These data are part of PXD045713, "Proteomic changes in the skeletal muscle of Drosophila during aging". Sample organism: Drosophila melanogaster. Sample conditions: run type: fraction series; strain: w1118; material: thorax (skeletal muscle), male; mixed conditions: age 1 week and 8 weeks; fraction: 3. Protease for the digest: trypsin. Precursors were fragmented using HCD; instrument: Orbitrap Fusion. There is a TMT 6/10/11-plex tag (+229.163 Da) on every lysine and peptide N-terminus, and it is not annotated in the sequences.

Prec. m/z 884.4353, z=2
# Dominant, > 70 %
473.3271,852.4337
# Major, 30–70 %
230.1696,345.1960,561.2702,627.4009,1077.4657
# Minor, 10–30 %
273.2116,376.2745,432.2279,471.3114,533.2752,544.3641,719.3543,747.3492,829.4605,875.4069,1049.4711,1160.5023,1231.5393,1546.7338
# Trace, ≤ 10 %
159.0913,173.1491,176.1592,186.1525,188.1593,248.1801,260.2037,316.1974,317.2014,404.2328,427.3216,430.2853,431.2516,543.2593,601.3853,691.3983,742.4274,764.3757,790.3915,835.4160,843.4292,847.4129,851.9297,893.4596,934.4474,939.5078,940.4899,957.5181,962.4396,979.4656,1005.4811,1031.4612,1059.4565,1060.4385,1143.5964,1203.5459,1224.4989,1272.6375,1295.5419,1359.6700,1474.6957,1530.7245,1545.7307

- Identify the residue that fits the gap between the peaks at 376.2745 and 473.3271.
  The gap equals 97.0526 and corresponds to proline (P), which has a residue mass of 97.0528.

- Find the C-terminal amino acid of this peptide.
  Lysine (K)

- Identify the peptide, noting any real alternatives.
  DSEWQSDM(+15.99)APK
P(correct): 99%
Also possible: none

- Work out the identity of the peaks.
  473.3271 (y2); 852.4337 (parent-CH4SO++); 1077.4657 (b7); 230.1696 (intact tag); 561.2702 (b3); 627.4009 (y4-CH4SO); 345.1960 (b1); 747.3492 (b4); 875.4069 (b5); 719.3543 (a4); 533.2752 (a3); 1160.5023 (b8-CH4SO); 1231.5393 (b9-CH4SO); 829.4605 (y6-CH4SO); 544.3641 (y3); 376.2745 (y1); 1049.4711 (a7); 432.2279 (b2); 962.4396 (b6); 957.5181 (y7-CH4SO); 404.2328 (a2); 742.4274 (y5-CH4SO); 1143.5964 (y8-CH4SO); 847.4129 (a5); 1359.6700 (y10-CH4SO); 691.3983 (y4); 317.2014 (a1); 934.4474 (a6); 1224.4989 (b8); 1059.4565 (b7-H2O); 893.4596 (y6); 1060.4385 (b7-NH3); 1295.5419 (b9); 159.0913 (immonium W); 543.2593 (b3-H2O); 1272.6375 (y9-CH4SO)

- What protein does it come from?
  Muscle LIM protein 60A (Mlp60A, B7YZP9), residues 186 to 196.

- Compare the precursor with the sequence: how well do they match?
  Expected m/z 884.4348; deviation +0.5 ppm.

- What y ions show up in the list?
  y1, y2, y3, y4 and y6.

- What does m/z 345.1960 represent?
  m/z 345.1960, ion b1, the first residue (D), charge 1+.